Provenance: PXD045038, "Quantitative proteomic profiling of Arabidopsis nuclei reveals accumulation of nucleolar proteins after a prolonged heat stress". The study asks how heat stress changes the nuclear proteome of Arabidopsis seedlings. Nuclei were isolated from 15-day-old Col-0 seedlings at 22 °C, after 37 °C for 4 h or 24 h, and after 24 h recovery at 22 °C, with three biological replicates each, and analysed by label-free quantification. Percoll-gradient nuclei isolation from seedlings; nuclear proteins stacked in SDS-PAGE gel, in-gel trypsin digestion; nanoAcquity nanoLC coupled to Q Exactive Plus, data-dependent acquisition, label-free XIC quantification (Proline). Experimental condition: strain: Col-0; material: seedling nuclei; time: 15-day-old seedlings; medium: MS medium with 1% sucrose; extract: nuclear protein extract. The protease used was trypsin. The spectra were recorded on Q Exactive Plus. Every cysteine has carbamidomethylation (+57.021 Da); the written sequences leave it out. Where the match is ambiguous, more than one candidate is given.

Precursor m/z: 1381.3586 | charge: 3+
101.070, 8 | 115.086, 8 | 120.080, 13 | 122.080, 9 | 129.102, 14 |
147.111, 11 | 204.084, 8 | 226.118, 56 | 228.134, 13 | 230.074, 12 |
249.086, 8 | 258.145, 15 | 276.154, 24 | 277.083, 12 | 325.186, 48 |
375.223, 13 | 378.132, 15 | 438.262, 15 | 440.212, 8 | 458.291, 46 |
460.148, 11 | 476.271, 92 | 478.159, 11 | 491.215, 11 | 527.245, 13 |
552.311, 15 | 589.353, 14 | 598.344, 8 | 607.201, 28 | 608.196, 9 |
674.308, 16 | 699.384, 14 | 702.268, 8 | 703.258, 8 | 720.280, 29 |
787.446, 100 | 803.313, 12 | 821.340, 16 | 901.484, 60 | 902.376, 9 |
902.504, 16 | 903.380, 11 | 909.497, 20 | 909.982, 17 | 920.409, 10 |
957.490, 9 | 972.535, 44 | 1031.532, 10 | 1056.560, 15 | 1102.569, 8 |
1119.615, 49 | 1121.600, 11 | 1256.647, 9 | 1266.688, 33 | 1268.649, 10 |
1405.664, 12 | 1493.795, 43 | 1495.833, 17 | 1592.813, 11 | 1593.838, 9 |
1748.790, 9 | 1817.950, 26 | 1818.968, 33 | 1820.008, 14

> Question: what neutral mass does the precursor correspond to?
With 1.00728 as the proton mass, (m/z − 1.00728) × 3 = 4141.054 Da.

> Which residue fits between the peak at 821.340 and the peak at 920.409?
Gap: 99.069 | Match: valine (V) | Residue mass: 99.068

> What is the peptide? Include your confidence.
- NDTM(ox)ELTVTDIEKLEQVFSDPQVLNFFANPTITVEK 99%

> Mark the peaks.
787.446 y7, 476.271 y4, 901.484 y8, 226.118 int(PQ), 1119.615 y10, 325.186 int(PQV), 972.535 y9, 1493.795 y13, 1266.688 y11, 1818.968 y16 isotope, 720.280 b6, 607.201 b5, 1817.950 y16, 276.154 y2, 909.497 y16^2+, 821.340 b7, 552.311 int(PQVLN), 258.145 y2-H2O, 378.132 int(TM(ox)E), 589.353 y5, 129.102 y1-H2O, 699.384 int(PQVLNF), 228.134 int(QV), 375.223 y3, 120.080 Imm-F, 803.313 b7-H2O, 277.083 int(M(ox)E), 230.074 b2, 478.159 b4, 491.215 int(TM(ox)EL), 147.111 y1, 903.380 b8-NH3, 460.148 b4-H2O, 920.409 b8, 902.376 b8-H2O, 702.268 b6-H2O, 101.070 Imm-Q, 1102.569 y10-NH3, 440.212 int(DPQV), 703.258 b6-NH3